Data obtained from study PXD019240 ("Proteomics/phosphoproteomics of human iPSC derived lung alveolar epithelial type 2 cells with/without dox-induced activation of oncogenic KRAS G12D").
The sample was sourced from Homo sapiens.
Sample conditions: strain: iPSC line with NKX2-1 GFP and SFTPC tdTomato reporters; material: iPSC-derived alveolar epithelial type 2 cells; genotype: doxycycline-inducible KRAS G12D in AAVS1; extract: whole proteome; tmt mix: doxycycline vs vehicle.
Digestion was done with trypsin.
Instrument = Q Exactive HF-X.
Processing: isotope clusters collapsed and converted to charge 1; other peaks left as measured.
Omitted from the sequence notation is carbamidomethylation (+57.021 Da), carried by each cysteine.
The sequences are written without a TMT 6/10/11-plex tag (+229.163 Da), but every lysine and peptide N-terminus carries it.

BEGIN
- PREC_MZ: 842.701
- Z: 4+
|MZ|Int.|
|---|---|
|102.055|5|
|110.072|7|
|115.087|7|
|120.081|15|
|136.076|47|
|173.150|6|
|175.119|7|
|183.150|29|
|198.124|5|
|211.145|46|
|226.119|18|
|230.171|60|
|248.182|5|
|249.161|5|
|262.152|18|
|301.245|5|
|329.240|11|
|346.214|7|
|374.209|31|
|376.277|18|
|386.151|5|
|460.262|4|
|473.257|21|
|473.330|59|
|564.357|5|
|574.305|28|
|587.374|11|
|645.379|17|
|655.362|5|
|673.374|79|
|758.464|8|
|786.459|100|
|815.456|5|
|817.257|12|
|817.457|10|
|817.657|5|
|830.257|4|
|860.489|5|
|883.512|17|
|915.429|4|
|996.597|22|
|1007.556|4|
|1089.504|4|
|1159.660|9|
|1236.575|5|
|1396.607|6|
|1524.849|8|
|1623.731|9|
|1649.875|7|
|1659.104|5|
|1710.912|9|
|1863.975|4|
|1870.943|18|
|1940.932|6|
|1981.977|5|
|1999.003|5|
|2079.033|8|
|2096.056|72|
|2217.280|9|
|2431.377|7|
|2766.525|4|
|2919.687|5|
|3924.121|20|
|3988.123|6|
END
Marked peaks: 376.277 y1, 473.330 y2, 587.374 y3, 860.489 y5, 1007.556 y6, 1524.849 y8, 1710.912 y10, 1870.943 y11, 1999.003 y12, 2096.056 y13, 473.257 b3, 574.305 b4, 673.374 b5, 786.459 b6, 883.512 b7, 996.597 b8, 1159.660 b9, 1981.977 y12-NH3, 2079.033 y13-NH3, 655.362 b5-H2O, 645.379 a5, 758.464 a6, 183.150 internal-IP-CO, 198.124 internal-PQ-CO, 211.145 internal-IP, 226.119 internal-PQ, 374.209 internal-PLY, 386.151 internal-PQC, 102.055 E immonium, 120.081 F immonium, 136.076 Y immonium, 230.171 intact tag
Possible identities: {"AGDTVIPLYIPQCGECKFCLNPK": "secure, 99%"}
Chemical formula: C142[13C]12H246N33[15N]3O41S3 | Calculated monoisotopic mass: 3366.7747 Da | Matched intensity: 78% | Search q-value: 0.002 | Organism: Homo sapiens | Precursor neutral mass: 3366.775 Da | Residues the ladder does not order: A1-D3, G14-E15, C16-K17, C19-L20